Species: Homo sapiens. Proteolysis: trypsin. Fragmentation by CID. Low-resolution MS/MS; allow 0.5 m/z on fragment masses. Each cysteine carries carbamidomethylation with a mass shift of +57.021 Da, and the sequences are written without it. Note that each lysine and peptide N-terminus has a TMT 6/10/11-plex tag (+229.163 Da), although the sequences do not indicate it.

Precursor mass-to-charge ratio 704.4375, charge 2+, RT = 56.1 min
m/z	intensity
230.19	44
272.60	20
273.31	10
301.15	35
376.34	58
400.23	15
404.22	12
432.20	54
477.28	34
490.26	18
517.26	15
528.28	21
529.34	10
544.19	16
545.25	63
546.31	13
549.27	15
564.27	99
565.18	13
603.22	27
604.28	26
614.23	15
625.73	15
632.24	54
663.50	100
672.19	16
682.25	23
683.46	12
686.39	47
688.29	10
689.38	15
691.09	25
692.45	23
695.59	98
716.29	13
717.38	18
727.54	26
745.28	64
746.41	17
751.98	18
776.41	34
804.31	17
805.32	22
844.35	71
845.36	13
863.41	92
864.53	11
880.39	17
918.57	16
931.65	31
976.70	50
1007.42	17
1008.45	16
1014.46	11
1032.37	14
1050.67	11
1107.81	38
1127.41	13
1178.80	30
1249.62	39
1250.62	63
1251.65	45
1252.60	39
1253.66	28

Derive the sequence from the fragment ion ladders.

Since the precursor at m/z 704.4375 has charge 2+, its neutral mass is 1406.860 Da.

Here is the y series, read from the C-terminus and starting from water plus a proton (19.018):
y1 376.34: +357.32 = K(+229.16)
y2 477.28: +100.94 = T
y3 564.27: +86.99 = S
y4 663.50: +99.23 = V
y5 776.41: +112.91 = L/I
y6 863.41: +87.00 = S
y7 976.70: +113.29 = L/I
y8 1107.81: +131.11 = M
MH+ - last y ion: 300.06 = A with the terminal +229.16

Stepping through the b ions from the N-terminus, beginning from a proton (1.007):
b1 301.15: +300.14 = A with the terminal +229.16
b2 432.20: +131.05 = M
b3 545.25: +113.05 = L/I
b4 632.24: +86.99 = S
b5 745.28: +113.04 = L/I
b6 844.35: +99.07 = V
b7 931.65: +87.30 = S
b8 1032.37: +100.72 = T
Gap between the last b ion and the whole peptide (MH+, less water): 357.49 = K(+229.16)

The match is AMLSLVSTK (calculated mass 1406.857 Da). Caveat: nothing in these steps tells L from I.

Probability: 99%
Labelled peaks:
a(1): 273.31
b(1): 301.15
y(1): 376.34
a(2): 404.22
b(2): 432.20
y(2): 477.28
a(3): 517.26
b(3): 545.25
b(3)+i: 546.31
y(3): 564.27
y(3)+i: 565.18
b(4)-H2O: 614.23
b(4): 632.24
y(4): 663.50
precursor-H2O^2: 695.59
b(5): 745.28
b(5)+i: 746.41
y(5): 776.41
b(6): 844.35
b(6)+i: 845.36
y(6): 863.41
y(6)+i: 864.53
b(7): 931.65
y(7): 976.70
b(8)-H2O: 1014.46
b(8): 1032.37
y(8): 1107.81